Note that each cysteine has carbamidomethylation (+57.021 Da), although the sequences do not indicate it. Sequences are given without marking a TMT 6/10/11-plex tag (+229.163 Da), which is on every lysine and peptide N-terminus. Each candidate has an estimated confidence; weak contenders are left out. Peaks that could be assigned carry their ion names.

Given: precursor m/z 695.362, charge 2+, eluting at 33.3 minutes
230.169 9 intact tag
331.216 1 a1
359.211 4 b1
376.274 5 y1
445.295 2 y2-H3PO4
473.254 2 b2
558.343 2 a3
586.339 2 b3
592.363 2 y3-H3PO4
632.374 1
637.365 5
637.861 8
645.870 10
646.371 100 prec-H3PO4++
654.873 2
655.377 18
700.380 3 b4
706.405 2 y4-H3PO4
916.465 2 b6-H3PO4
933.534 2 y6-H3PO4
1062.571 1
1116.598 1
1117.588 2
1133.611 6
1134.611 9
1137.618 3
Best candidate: ENLNFS[Phospho]K
Confidence: almost certain, 99%
Could also be: none
Modified residues: phosphorylation on S6; Explained intensity: 68%; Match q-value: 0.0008; Protein match: Glucosamine-6-phosphate deaminase (nagB, Q97MK9); Location: 54-60; Protein's organism: Clostridium acetobutylicum; Stretches of unproven order: F5-S6

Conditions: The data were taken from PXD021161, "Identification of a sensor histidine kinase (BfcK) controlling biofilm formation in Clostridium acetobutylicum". Organism: Clostridium acetobutylicum. enzyme=trypsin. Instrument: Q Exactive; fragmentation: HCD.